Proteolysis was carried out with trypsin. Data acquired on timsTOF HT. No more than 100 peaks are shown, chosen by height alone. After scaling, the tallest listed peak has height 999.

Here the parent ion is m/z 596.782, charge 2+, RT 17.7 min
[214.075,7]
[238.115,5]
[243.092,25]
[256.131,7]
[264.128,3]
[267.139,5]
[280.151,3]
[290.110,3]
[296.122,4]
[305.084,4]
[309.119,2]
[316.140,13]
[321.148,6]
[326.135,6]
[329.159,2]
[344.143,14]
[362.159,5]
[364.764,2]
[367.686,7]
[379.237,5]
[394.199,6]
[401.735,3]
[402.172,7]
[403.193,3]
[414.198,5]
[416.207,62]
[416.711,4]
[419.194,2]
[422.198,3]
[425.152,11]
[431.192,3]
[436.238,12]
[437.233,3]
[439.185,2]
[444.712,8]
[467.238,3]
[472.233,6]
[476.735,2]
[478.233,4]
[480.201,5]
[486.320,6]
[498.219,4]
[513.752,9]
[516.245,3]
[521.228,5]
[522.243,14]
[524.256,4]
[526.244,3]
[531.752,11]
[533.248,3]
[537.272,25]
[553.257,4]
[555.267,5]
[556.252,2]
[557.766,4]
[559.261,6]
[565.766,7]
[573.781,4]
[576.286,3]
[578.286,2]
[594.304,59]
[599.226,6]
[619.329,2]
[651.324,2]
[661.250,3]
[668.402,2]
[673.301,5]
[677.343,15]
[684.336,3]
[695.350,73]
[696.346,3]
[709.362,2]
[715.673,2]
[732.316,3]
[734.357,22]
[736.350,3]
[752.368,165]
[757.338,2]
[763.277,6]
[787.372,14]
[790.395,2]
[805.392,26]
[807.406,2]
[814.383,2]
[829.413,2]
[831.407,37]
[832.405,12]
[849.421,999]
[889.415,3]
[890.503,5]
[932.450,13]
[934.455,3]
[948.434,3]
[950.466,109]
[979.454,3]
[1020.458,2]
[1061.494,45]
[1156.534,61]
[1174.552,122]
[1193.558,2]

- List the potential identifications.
  [+42.0106]-AETPGTGTFGGR, probability 99%

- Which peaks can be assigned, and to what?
  - 256.131: int TPG
- 326.135: b3-H2O+
- 344.143: b3+
- 367.686: y8-H2O++
- 414.198: int PGTGT
- 416.207: y9-H2O++
- 416.711: y9-H2O++ isotope
- 436.238: y4+
- 480.201: b5-H2O+
- 498.219: b5+
- 531.752: y11-NH3++
- 537.272: y5+
- 576.286: y6-H2O+
- 594.304: y6+
- 677.343: y7-H2O+
- 695.350: y7+
- 734.357: y8-H2O+
- 752.368: y8+
- 757.338: b8+
- 831.407: y9-H2O+
- 832.405: y9-H2O+ isotope
- 849.421: y9+
- 932.450: y10-H2O+
- 950.466: y10+
- 1061.494: y11-H2O+